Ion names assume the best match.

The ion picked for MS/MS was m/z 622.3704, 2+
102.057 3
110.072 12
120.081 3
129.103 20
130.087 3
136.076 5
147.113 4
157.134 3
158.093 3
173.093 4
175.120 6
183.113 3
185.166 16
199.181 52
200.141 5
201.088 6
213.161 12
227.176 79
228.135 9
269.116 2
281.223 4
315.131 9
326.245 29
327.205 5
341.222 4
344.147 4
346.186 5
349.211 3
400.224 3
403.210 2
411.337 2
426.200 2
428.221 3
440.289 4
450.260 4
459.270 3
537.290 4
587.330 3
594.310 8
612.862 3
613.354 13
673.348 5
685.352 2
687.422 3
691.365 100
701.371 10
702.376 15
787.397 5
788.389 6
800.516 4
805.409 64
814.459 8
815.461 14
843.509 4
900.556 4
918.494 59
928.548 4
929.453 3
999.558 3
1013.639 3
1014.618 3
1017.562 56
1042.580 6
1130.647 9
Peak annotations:
147.113	y1 +K
349.211	y3 +TT
450.260	y4 +T
537.290	y5 +S
594.310	y6 +G
691.365	y7 +P
346.186	y7 2+
805.409	y8 +N
403.210	y8 2+
918.494	y9 +I
1017.562	y10 +V
1130.647	y11 +L
227.176	b2 +IL
326.245	b3 +V
129.103	y1-H2O
130.087	y1-NH3
787.397	y8-H2O
788.389	y8-NH3
999.558	y10-H2O
199.181	a2
185.166	int(LV-CO)
200.141	int(IN-CO)
213.161	int(LV)
228.135	int(IN)
327.205	int(VIN)
440.289	int(LVIN)
Proposed peptide: ILVINPGSTTTK - 99%
Mods: none | Molecular formula: C55H98N14O18 | Error: +6.3 ppm | Bond coverage: 10 of 11 | Order not shown by the fragments: none
Probable second peptide in the scan: AENLLNQGNLR, charge 2, m/z 621.34; its peaks: y1 175.120, b2 201.088, b3 315.131, y4 459.270, y5 587.330, y6 701.371, y7 814.459

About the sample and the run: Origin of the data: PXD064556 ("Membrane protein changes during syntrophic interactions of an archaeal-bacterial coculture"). Species listed for the study: Nitratidesulfovibrio vulgaris str. Hildenborough and Methanococcus maripaludis S2. Conditions of this sample: material: whole cells; medium: CCMA medium, anaerobic, 37 °C; time: stationary phase. Protein cleavage by trypsin. Spectra were recorded on Orbitrap Exploris 480 using HCD fragmentation.